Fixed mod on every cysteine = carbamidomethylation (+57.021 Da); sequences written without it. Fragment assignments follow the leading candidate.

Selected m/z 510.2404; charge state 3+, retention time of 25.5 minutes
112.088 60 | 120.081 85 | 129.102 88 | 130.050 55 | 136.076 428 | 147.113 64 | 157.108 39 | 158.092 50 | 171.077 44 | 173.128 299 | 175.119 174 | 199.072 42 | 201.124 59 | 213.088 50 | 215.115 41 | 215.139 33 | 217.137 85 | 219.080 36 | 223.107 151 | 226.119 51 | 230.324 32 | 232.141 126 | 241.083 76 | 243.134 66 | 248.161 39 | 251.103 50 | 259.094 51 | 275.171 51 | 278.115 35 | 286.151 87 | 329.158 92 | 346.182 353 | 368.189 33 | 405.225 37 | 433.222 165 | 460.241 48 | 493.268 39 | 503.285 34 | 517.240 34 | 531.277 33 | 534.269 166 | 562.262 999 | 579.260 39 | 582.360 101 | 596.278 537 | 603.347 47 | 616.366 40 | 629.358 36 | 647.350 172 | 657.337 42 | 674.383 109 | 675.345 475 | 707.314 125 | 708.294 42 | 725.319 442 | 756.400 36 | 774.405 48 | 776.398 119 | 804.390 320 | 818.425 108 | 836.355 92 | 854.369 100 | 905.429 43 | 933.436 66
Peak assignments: 562.262 b4; 596.278 y5; 675.345 b5; 725.319 y6; 136.076 imm. Y; 346.182 y3; 804.390 b6; 175.119 y1; 647.350 a5; 534.269 a4; 433.222 b3; 223.107 int SY-CO; 232.141 y2; 707.314 y6-H2O; 776.398 a6; 854.369 y7; 836.355 y7-H2O; 329.158 y3-NH3; 286.151 b2; 120.081 imm. F; 241.083 int EE-H2O; 243.134 int EL; 933.436 b7; 112.088 imm. R-NH3; 259.094 int EE; 251.103 int SY; 158.092 y1-NH3; 708.294 y6-NH3; 657.337 b5-H2O; 215.115 y2-NH3; 157.108 y1-H2O; 405.225 a3; 278.115 int YN; 215.139 int EL-CO
ID: REFELEESYNGR
Certainty: 99%
Calculated mass: 1527.6954 Da
Explained intensity: 76%
Bond coverage: 9 of 11
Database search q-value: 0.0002
Source protein: FK506-binding protein 15 (FKBP15, Q5T1M5)
Organism: Homo sapiens
Order not shown by the fragments: R1-E2, S8-Y9

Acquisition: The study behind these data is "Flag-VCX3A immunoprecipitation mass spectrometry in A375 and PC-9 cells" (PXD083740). The specimen is from Homo sapiens. Experimental condition: material: nuclear extract; genotype: doxycycline-inducible 3xFlag-VCX3A; extract: anti-Flag immunoprecipitate. The protease here was trypsin. Peptides were fragmented with HCD and the spectra were recorded on Q Exactive HF.